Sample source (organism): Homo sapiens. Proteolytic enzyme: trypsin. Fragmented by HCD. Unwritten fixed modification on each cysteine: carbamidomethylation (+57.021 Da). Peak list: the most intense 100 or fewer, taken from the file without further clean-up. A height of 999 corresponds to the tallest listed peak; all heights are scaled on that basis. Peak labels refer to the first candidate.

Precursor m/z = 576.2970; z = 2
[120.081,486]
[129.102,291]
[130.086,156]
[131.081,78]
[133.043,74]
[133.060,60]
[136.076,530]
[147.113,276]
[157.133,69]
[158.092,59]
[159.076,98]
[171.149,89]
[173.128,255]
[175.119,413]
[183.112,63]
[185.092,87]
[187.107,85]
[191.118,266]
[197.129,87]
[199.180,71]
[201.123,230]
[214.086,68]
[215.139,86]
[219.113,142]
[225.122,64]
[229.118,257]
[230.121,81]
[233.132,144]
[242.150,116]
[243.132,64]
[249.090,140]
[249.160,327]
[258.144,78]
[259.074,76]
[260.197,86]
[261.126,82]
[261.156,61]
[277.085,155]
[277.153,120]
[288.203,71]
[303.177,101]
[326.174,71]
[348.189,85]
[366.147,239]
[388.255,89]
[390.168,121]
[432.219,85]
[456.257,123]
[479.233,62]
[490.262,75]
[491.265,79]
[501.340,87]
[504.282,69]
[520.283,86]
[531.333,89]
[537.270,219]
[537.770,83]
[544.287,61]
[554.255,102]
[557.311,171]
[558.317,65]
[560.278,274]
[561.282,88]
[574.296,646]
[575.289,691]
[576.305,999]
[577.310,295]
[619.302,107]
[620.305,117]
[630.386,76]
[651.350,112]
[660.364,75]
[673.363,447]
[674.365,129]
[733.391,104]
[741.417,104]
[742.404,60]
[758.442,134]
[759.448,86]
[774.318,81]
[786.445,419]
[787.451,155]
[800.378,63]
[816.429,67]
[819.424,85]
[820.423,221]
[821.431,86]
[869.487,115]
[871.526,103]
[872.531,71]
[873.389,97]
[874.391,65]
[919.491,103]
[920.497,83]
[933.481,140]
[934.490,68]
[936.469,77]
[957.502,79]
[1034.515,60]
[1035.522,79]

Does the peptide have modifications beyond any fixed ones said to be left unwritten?
Yes, it has oxidation on M3.

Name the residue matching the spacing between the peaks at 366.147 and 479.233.
The gap comes to 113.086. The residue that fits is leucine or isoleucine (L/I), residue mass 113.084.

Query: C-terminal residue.
Arginine (R)

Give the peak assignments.
120.081 [immonium F], 158.092 [y1-NH3], 175.119 [y1], 191.118 [a2], 219.113 [b2], 303.177 [y2], 366.147 [b3], 432.219 [y3], 479.233 [b4], 560.278 [y4], 561.282 [y4 isotope], 673.363 [y5], 674.365 [y5 isotope], 786.445 [y6], 787.451 [y6 isotope], 869.487 [y7-CH4SO], 933.481 [y7], 934.490 [y7 isotope]

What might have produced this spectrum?
AFM[Oxidation]IIQEQR
Posterior probability: 0.99